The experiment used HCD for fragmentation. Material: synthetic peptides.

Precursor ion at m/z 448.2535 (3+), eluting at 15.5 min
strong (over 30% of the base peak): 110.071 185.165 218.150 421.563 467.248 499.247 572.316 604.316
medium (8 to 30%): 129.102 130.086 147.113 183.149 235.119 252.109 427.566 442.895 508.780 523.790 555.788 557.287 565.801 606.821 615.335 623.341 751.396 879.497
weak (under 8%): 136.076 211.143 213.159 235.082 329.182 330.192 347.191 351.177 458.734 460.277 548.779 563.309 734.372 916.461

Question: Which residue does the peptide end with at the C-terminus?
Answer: Lysine (K)

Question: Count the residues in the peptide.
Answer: 11 amino acid residues.

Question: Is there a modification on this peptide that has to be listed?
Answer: No, none.

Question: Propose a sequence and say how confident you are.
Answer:
* LVNHKQYLEAK (99%)

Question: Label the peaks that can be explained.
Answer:
110.071	imm(H)
185.165	a2
218.150	y2
565.801	y9^2+
129.102	y1-H2O
615.335	y10^2+
508.780	y8^2+
879.497	y7
147.113	y1
557.287	y9-NH3^2+
252.109	internal NH
751.396	y6
623.341	y5
606.821	y10-NH3^2+
130.086	y1-NH3
213.159	b2
460.277	y4
329.182	y3-H2O
136.076	imm(Y)
734.372	y6-NH3
347.191	y3
351.177	internal VNH
563.309	b9^2+

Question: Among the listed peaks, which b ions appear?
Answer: b2 and b9.

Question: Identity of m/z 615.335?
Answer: m/z 615.335 represents y10^2+, namely the last 10 residues (VNHKQYLEAK), charge 2+.

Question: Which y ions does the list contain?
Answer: y1, y2, y3, y4, y5, y6, y7, y8, y9 and y10.